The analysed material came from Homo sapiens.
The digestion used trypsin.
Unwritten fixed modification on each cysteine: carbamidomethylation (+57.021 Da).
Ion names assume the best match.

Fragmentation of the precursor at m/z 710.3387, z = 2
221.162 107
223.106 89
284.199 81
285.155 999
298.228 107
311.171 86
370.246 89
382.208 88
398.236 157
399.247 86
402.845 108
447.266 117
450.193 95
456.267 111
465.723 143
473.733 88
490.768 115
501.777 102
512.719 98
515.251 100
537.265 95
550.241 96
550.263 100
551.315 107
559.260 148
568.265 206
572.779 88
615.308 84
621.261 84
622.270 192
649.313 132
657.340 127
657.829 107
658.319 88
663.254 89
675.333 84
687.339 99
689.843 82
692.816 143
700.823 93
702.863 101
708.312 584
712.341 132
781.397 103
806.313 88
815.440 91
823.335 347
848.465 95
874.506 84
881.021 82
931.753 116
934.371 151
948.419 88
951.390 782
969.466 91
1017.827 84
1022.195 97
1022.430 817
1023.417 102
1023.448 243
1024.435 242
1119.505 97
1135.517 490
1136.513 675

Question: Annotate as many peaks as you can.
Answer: y4 = 550.241; y6 = 708.312; y7 = 823.335; y8 = 951.390; y9 = 1022.430; y10 = 1135.517; y10++ = 568.265; b3 = 285.155; b4 = 398.236; y7-NH3 = 806.313; y8-NH3 = 934.371; y10-H2O++ = 559.260; b8-H2O = 781.397; a4 = 370.246; int. GIL = 284.199; y10 isotope = 1136.513

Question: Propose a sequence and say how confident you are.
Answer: NGILAQDSACSQR (99%)

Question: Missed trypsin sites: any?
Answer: No missed sites.

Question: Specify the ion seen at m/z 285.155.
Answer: m/z 285.155 represents b3, namely the first 3 residues (NGI), charge 1+.

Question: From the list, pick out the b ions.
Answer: b3 and b4.